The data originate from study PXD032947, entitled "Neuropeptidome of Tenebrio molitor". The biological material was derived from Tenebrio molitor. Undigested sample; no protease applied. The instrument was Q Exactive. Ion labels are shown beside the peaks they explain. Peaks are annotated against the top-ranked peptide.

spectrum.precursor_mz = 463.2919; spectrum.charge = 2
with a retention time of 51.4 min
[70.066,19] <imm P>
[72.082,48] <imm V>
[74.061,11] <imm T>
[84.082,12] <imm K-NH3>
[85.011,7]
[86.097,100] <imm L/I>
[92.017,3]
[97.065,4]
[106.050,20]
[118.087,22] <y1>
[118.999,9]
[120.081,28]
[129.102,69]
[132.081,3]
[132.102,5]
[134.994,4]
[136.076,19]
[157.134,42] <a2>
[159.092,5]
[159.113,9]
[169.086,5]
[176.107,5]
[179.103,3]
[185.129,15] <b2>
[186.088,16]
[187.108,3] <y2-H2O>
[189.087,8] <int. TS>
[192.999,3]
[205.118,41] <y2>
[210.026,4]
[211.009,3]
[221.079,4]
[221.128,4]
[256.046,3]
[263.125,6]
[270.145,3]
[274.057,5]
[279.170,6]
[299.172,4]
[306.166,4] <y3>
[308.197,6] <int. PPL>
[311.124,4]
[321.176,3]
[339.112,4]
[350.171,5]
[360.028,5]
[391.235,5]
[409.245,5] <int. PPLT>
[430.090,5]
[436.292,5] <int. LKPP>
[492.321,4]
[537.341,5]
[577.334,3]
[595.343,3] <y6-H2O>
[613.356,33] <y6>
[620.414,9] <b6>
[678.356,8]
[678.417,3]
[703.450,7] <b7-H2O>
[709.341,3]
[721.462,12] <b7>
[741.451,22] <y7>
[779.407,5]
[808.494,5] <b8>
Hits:
1. ALKPPLTSV (0.99)
Chemical formula: C43H76N10O12 | Calculated mass: 924.5644 Da | Precursor mass error: +5.2 ppm | Backbone bonds with an ion: 5 of 8 | Observed mass: 924.569 Da | Order not fixed by the main ion series: A1-L2, P4-L6